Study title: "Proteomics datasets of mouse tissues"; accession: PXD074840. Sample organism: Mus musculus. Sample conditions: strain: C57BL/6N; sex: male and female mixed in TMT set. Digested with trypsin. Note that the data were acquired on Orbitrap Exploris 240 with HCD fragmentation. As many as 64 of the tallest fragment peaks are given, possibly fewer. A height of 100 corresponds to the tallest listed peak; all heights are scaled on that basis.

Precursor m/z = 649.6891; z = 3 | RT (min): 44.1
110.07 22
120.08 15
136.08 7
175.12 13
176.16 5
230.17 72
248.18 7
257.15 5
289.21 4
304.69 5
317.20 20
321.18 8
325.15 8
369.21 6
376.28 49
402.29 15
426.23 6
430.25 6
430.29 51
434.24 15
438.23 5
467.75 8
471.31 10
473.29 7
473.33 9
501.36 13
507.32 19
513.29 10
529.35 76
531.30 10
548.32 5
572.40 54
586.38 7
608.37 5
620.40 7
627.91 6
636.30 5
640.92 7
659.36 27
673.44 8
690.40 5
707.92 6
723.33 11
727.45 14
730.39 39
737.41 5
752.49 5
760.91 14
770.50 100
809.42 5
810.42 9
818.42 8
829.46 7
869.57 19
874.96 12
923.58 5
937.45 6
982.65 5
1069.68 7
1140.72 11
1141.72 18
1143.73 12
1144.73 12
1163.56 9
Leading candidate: (+229.16)-LQHENTFNNIMK(+229.16)
Reliability: 0.99
Modifications: a TMT 6/10/11-plex tag on the N-terminus and a TMT 6/10/11-plex tag on K12; Monoisotopic mass: 1946.0450 Da; Protein match: Acetyl-coenzyme A thioesterase (Acot12, Q9DBK0); Observed mass: 1946.045 Da; Order not shown by the fragments: L1-Q2, T6-N9
Fragment matches: imm H at 110.07, imm F at 120.08, whole tag at 230.17, b3++ at 304.69, b4++ at 369.21, y1 at 376.28, b5++ at 426.23, b6-H2O++ at 467.75, b2 at 471.31, y2 at 507.32, b3 at 608.37, y3 at 620.40, b4 at 737.41
Likely also present: (+229.16)-SIVPTPVK(+229.16) (2+), giving b2 at 430.29, b3 at 529.35, y3 at 572.40, y4 at 673.44, b5 at 727.45, y5 at 770.50, y6 at 869.57, b7 at 923.58, y7 at 982.65